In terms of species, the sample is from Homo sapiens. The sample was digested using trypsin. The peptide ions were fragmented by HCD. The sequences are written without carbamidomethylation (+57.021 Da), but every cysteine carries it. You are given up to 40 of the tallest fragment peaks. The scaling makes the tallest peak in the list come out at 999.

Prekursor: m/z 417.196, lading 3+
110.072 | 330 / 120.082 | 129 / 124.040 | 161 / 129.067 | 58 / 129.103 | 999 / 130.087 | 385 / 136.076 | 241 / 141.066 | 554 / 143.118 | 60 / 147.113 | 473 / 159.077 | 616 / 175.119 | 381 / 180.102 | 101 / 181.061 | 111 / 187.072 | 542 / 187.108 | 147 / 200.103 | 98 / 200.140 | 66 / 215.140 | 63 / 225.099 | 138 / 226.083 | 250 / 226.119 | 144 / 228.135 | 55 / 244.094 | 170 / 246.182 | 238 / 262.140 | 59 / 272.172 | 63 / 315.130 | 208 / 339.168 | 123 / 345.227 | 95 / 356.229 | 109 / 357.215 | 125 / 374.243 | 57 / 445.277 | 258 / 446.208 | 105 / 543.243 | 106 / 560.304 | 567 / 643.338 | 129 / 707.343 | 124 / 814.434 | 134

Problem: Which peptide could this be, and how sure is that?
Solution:
  GEENLM(+15.99)DAQVK - confident, 99%

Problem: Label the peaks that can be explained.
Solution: 129.103 is y1-H2O; 159.077 is a2; 560.304 is y5; 187.072 is b2; 147.113 is y1; 130.087 is y1-NH3; 445.277 is y4; 246.182 is y2; 315.130 is internal DAQ; 357.215 is y3-NH3; 707.343 is y6; 356.229 is y3-H2O; 543.243 is b5; 374.243 is y3